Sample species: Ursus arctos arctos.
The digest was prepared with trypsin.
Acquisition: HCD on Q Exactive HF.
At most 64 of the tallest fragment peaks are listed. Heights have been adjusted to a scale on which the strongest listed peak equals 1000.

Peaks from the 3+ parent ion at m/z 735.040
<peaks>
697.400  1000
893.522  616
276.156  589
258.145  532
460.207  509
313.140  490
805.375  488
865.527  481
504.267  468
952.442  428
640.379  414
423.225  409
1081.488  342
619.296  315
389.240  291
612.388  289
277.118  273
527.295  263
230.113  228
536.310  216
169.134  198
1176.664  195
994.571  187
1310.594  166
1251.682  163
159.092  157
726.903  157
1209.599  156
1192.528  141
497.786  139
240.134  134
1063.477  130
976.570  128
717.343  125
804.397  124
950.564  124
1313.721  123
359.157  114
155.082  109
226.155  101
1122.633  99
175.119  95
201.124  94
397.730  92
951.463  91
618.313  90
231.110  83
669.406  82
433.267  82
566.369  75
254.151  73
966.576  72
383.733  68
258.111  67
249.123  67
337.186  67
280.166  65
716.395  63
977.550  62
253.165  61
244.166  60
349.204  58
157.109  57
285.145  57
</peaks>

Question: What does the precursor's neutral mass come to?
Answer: 2202.098 Da, from (m/z − 1.00728) × 3.

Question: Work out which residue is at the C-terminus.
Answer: Lysine, symbol K.

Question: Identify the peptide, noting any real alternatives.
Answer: LREQIGPVTQEFWDN(deam)LEK
How sure: 0.99
Alternative assignments: none close

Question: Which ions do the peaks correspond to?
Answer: 155.082 (int GP), 159.092 (Imm-W), 201.124 (int VT), 230.113 (int TQ), 249.123 (int EF-CO), 253.165 (b2-NH3), 254.151 (int GPV), 258.111 (int EQ), 258.145 (y2-H2O), 276.156 (y2), 277.118 (int EF), 349.204 (b6 2+), 359.157 (int TQE), 389.240 (y3), 397.730 (b7 2+), 497.786 (b9 2+), 504.267 (y4), 527.295 (b4), 612.388 (a5), 619.296 (y5), 640.379 (b5), 669.406 (a6), 697.400 (b6), 805.375 (y6), 865.527 (a8), 893.522 (b8), 952.442 (y7), 966.576 (a9), 977.550 (b9-NH3), 994.571 (b9), 1063.477 (y8-H2O), 1081.488 (y8), 1122.633 (b10), 1192.528 (y9-NH3), 1251.682 (b11), 1310.594 (y10)

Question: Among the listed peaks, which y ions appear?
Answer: y2, y3, y4, y5, y6, y7, y8 and y10.